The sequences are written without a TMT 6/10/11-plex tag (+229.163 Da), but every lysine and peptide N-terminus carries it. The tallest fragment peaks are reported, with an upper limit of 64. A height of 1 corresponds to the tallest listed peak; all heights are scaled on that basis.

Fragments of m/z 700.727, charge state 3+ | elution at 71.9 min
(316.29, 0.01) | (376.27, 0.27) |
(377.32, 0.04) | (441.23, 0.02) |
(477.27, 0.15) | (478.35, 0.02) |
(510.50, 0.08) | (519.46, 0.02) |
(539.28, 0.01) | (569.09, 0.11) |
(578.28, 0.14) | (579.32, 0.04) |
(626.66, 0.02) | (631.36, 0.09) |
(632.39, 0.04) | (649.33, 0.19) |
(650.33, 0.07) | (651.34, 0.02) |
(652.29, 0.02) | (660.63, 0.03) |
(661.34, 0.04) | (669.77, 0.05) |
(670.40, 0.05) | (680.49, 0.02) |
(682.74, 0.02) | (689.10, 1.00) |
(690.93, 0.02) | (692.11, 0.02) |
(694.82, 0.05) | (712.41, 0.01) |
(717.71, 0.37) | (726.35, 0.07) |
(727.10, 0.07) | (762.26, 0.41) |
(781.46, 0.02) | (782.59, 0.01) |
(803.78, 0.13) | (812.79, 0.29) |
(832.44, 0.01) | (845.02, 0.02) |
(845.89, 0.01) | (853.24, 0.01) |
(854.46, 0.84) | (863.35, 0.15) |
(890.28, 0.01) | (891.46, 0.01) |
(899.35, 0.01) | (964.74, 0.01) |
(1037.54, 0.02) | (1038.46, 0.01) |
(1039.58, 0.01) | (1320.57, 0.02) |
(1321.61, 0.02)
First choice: GFQQISFVN(deam)SIATTK (prob. 85%)
Mods: deamidation on N9; Molecular formula: C90[13C]8H156N20[15N]2O28; Calculated mass: 2099.1669 Da; Share of listed intensity explained: 53%; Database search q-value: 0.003; Observed mass: 2099.159 Da; Residues the ladder does not order: G1-F7, N9-S10
Explained peaks: 376.27 is y1, 377.32 is y1 M+1, 477.27 is y2, 478.35 is y2 M+1, 510.50 is b7-H2O++, 519.46 is b7++, 569.09 is b8++, 578.28 is y3, 579.32 is y3 M+1, 631.36 is y4-H2O, 649.33 is y4, 650.33 is y4 M+1, 669.77 is b10++, 694.82 is prec-H2O+++, 717.71 is b11-H2O++, 726.35 is b11++, 762.26 is b12++ or y5, 803.78 is b13-H2O++ or b13-NH3++, 812.79 is b13++, 863.35 is b14++, 1037.54 is b7, 1038.46 is b7 M+1, 1320.57 is b10-H2O

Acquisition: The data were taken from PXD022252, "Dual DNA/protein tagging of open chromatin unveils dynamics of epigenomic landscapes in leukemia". The sample was taken from Homo sapiens. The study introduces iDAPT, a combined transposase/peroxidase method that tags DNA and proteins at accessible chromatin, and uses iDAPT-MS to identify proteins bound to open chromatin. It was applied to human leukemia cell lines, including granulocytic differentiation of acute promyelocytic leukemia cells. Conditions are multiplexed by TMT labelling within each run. Conditions of this sample: material: nuclear lysate; extract: streptavidin enrichment of biotin-tagged chromatin proteins. Cleavage enzyme: trypsin. The measurements used LTQ Orbitrap as the mass spectrometer and CID for fragmentation. MS2 resolution: low (0.5 m/z tolerance).